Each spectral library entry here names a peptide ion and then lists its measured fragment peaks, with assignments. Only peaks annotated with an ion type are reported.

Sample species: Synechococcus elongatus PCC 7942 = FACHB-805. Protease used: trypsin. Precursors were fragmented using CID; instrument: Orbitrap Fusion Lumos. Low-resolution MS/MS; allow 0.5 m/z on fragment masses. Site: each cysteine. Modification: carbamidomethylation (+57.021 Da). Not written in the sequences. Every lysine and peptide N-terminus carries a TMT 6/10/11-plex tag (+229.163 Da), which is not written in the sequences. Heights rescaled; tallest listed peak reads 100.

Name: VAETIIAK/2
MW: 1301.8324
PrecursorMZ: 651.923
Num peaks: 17
301.3 4 a1
329.4 3 b1
358.3 16 y1-18
376.3 21 y1
400.3 3 b2
429.5 4 y2-18
447.5 8 y2
529.4 9 b3
560.4 9 y3
630.5 15 b4
643.1 100 precursor-18^2
673.7 5 y4
743.5 7 b5
774.7 7 y5
856.6 5 b6
927.6 5 b7
974.8 7 y7
ID confidence: 99%